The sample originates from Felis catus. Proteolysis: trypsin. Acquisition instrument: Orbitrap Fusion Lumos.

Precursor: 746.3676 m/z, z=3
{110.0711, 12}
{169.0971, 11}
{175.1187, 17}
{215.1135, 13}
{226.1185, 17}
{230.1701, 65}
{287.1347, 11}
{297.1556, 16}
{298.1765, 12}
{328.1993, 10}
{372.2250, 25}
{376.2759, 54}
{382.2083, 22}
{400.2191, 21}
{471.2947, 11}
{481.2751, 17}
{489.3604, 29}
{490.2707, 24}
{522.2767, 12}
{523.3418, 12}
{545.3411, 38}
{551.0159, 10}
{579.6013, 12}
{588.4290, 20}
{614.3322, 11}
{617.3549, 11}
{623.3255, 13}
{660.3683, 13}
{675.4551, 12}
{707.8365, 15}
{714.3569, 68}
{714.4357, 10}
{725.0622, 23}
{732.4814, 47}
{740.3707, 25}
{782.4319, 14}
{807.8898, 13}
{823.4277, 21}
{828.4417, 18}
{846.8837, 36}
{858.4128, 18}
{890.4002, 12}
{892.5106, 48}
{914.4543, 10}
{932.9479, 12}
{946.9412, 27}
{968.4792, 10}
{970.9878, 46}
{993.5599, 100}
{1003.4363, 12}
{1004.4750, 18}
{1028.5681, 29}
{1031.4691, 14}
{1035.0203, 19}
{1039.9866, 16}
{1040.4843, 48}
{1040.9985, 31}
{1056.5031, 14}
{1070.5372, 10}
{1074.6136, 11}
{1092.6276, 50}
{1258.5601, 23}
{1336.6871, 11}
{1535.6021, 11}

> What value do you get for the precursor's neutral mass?
Taking the proton mass 1.00728 off the m/z and then multiplying by 3 gives 2236.081 Da.

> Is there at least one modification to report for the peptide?
Yes, it carries a TMT 6/10/11-plex tag on the N-terminus.

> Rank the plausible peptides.
[+229.1629]-YETSSTSASDRYDSLLGR
Assignment confidence: 99%
Runners-up: none in contention

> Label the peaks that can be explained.
y1 175.1187; y5 545.3411; y6 660.3683; y7 823.4277; y8(2+) 490.2707; y15(2+) 807.8898; y16(2+) 858.4128; b2 522.2767; b3 623.3255; b8 1056.5031; b10 1258.5601; b11(2+) 707.8365; b13(2+) 846.8837; b14(2+) 890.4002; b15(2+) 946.9412; y2-NH3 215.1135; y3-NH3 328.1993; p-H2O(3+) 740.3707; cleaved tag 230.1701

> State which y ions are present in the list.
y1, y5, y6, y7, y8, y15 and y16.

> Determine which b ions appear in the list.
b2, b3, b8, b10, b11, b13, b14 and b15.

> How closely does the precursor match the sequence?
The calculated m/z comes out at 746.3676, for an error of 0.0 ppm.

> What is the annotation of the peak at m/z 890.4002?
You are looking at b14(2+) at m/z 890.4002, which corresponds to the first 14 residues (YETSSTSASDRYDS), charge 2+.